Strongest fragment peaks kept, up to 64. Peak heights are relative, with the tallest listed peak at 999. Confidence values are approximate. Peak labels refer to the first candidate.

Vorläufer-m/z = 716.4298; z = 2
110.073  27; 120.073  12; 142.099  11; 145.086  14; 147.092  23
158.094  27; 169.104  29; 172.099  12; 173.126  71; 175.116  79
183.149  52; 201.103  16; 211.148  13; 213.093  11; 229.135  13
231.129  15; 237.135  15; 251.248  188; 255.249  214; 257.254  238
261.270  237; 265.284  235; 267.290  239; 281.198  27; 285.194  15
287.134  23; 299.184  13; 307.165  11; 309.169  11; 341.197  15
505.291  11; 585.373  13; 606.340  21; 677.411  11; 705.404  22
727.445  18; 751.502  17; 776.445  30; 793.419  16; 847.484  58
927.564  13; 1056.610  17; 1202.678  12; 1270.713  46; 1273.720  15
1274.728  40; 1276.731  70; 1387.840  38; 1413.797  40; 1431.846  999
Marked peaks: 175.116 is y1 +R; 585.373 is y5; 727.445 is y7 +AA; 927.564 is y9 +TV; 1056.610 is y10 +E; 505.291 is b2 +(+304.21)-AE; 606.340 is b3 +T; 705.404 is b4 +V; 776.445 is b5 +A; 847.484 is b6 +A; 158.094 is y1-NH3; 677.411 is a4; 1431.846 is p
Interpretation: (+304.21)-AETVAAPITVR - fairly confident, 90%
Calculated monoisotopic mass: 1430.8418 Da
Precursor mass error: +2.3 ppm
Share of listed intensity explained: 39%
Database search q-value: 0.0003
Neutral mass: 1430.845 Da

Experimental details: The sample comes from Cricetulus griseus. Conditions of this sample: run type: fraction series; strain: CHO-K1 GS; material: cells; extract: tryptic peptides, high pH reversed-phase fraction; fraction: fraction 2. Peptides were generated by digestion with trypsin. Run on timsTOF Pro.